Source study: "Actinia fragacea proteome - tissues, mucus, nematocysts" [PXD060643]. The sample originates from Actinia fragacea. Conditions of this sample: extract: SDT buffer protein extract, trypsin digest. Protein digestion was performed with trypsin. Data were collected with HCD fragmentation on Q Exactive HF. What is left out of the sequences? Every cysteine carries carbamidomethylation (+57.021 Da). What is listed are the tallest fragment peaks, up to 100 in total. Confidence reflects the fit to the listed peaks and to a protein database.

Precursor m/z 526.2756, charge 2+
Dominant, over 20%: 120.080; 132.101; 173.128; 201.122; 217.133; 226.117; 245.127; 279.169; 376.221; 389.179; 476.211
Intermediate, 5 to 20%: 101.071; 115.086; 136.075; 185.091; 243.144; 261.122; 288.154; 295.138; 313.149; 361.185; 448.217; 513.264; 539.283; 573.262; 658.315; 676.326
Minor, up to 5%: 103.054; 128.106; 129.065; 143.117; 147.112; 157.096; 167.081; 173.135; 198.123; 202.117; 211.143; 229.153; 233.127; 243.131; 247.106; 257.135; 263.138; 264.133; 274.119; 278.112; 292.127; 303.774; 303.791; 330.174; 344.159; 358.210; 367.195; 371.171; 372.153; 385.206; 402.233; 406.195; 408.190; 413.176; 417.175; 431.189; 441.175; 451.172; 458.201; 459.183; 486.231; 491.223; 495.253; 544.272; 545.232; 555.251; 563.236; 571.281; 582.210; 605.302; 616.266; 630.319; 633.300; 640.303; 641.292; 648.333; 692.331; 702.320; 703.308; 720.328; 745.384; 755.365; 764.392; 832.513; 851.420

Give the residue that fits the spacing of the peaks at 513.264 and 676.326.
The gap amounts to 163.062; the matching residue is tyrosine (Y) at residue mass 163.063.

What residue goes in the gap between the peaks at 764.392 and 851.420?
gap=87.028; residue=serine (S); residue mass=87.032

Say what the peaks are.
ion	m/z
y1 +L	132.101
y2 +F	279.169
y3 +P	376.221
y4 +Y	539.283
y6 +PQ	764.392
y7 +S	851.420
b2 +SI	201.122
b3 +S	288.154
b4 +P	385.206
b5 +Q	513.264
b6 +Y	676.326
y3-H2O	358.210
b4-H2O	367.195
b5-H2O	495.253
b6-H2O	658.315
b7-H2O	755.365
a2	173.128
a6	648.333
int SP-CO	157.096
int SP-H2O	167.081
int SP	185.091
int PQ-CO	198.123
int PF-CO	217.133
int PQ	226.117
int YP-CO	233.127
int PF	245.127
int YP	261.122
int QY-CO	264.133
int QY	292.127
int SPQ-H2O	295.138
int SPQ	313.149
int PQY	389.179
int YPF	408.190
int SPQY	476.211
int PQYP	486.231
int PQYPF	633.300
imm. Q	101.071
imm. F	120.080
imm. Y	136.075

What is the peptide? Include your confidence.
SISPQYPFL
Confidence in the match: near certain, 99%

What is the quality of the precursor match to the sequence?
The calculated m/z comes out at 526.2766, for an error of -1.9 ppm.

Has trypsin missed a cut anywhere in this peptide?
No.

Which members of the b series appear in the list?
b2, b3, b4, b5 and b6.